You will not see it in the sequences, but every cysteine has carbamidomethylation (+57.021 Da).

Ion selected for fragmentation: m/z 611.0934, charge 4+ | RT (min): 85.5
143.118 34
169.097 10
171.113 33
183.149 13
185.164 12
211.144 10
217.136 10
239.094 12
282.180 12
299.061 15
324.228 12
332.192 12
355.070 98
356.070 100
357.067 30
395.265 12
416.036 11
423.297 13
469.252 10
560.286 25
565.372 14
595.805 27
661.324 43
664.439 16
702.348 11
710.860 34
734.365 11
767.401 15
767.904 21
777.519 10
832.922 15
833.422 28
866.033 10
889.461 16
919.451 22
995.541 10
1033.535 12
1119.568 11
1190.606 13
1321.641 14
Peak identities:
m/z 332.192: y3
m/z 469.252: y4
m/z 734.365: y6
m/z 919.451: y8
m/z 1119.568: y10
m/z 560.286: y10 2+
m/z 1190.606: y11
m/z 595.805: y11 2+
m/z 1321.641: y12
m/z 661.324: y12 2+
m/z 710.860: y13 2+
m/z 767.401: y14 2+
m/z 832.922: y15 2+
m/z 889.461: y16 2+
m/z 995.541: y18 2+
m/z 171.113: b2
m/z 565.372: b6
m/z 664.439: b7
m/z 777.519: b8
m/z 702.348: y13-NH3 2+
m/z 143.118: a2
m/z 169.097: internal-AP
m/z 183.149: internal-PI-CO
m/z 211.144: internal-PI
m/z 282.180: internal-API
m/z 324.228: internal-PIL
m/z 395.265: internal-APIL
m/z 423.297: internal-PILV
m/z 767.904: y14 2+ isotope
m/z 833.422: y15 2+ isotope
Proposed peptides:
1. AVAPILVLMLVMASIANHQHGQK (prob. 0.99)
PTMs: none
Monoisotopic mass: 2440.3447 Da
Precursor error: -0.1 ppm
Intensity explained: 63%
Organism: Escherichia coli
Measured neutral mass: 2440.344 Da
Stretches of unproven order: A1-V2, A3-I5, S14-I15, A16-N17, H18-Q19, G21-K23

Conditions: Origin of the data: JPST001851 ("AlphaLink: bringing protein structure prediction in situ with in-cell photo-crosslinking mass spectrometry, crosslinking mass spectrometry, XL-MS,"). Sample species: Escherichia coli. Sample conditions: run type: fraction series; strain: K12; material: cells; treatment: photo-leucine labelling and in-cell UV crosslinking; dose: 0.75 mM photo-leucine; time: 22 h growth; medium: M9 minimal medium with 0.2% glucose; extract: membrane fraction, crosslinked peptides enriched by SCX and SEC; fraction: SCX18_SEC6. Peptides were produced with trypsin as the protease. Instrument of acquisition: Orbitrap Fusion Lumos.